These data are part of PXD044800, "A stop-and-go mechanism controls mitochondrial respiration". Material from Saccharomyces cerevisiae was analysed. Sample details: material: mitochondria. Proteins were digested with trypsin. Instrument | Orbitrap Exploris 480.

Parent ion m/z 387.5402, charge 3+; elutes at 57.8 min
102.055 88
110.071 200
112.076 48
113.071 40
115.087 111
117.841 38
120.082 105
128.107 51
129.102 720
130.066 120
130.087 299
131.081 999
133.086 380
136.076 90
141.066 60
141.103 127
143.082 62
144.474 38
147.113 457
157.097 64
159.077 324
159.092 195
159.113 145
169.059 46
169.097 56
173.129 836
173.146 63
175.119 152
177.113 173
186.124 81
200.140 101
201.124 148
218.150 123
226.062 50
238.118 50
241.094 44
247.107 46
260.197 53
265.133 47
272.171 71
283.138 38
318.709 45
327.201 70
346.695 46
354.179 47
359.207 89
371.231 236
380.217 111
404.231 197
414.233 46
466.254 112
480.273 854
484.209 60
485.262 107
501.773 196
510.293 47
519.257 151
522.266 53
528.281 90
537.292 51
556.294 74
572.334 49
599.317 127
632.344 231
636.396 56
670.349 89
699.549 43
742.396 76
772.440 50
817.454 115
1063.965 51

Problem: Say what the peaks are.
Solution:
m/z 147.113: y1 +K
m/z 218.150: y2 +A
m/z 404.231: y3 +W
m/z 519.257: y4 +D
m/z 632.344: y5 +L
m/z 817.454: y6 +K(cam)
m/z 466.254: y7^2+ +N
m/z 501.773: y8^2+ +A
m/z 537.292: y9^2+ +A
m/z 159.077: b2 +SA
m/z 129.102: y1-H2O
m/z 130.087: y1-NH3
m/z 200.140: y2-H2O
m/z 201.124: y2-NH3
m/z 528.281: y9-H2O^2+
m/z 141.066: b2-H2O
m/z 131.081: a2
m/z 414.233: int K(cam)LD
m/z 159.092: imm(W)

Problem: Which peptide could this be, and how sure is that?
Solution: SAANK(cam)LDWAK
P(correct): 90%

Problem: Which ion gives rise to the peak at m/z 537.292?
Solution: m/z 537.292 is due to y9^2+, that is, the last 9 residues (AANKLDWAK), charge 2+.